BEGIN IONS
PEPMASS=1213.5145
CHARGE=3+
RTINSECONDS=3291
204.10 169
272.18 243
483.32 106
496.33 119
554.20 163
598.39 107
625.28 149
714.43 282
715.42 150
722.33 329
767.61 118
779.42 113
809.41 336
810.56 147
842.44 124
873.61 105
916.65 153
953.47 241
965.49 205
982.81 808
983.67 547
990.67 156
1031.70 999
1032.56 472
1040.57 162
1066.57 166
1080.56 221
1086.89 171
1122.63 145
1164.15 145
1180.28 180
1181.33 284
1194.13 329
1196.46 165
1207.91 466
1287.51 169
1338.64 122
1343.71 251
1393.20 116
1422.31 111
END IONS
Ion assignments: {"y2 +PR": 272.18, "y4 +SH": 496.33, "y6 +PE": 722.33, "y7 +S": 809.41, "y9 +GV": 965.49, "y9^2+": 483.32, "y10 +D": 1080.56, "y11^2+ +D": 598.39, "y15^2+": 842.44, "y21^2+": 1194.13, "y23^2+ +LW": 1343.71, "y24^2+ +V": 1393.20, "b5": 554.20, "b10": 953.47, "b11 +L": 1066.57, "b8-18": 779.42, "y5 or b6": 625.28, "precursor-18^3+": 1207.91, "y7 isotope": 810.56}
Peptide call: [-17.0265]-QKAQDATAGVLWNEEDTDEDEDDDGVSPESHPR, 90%
Modifications: cyclisation to pyroglutamate on the N-terminus
Molecular formula: C149H220N42O65
Calculated mass: 3637.5201 Da
Error: +0.4 ppm
Intensity explained: 41%
Cleavages seen: 13 of 32
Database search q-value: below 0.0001
Species: Mus musculus
Observed mass: 3637.522 Da
Residues whose order the peaks leave open: Q1-D5, A6-G9, N13-D18, E19-D22, G25-V26, P28-E29, S30-H31, P32-R33

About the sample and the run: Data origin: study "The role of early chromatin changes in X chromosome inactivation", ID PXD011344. Sample organism: Mus musculus. Experimental condition: strain: TX1072 female embryonic stem cell line or derived clone; material: embryonic stem cell nuclear extract; extract: anti-FLAG immunoprecipitation, on-bead digest. The peptides come from proteins digested with trypsin. Peptides were fragmented with HCD and the spectra were recorded on Orbitrap Fusion. MS2 resolution: low (0.5 m/z tolerance).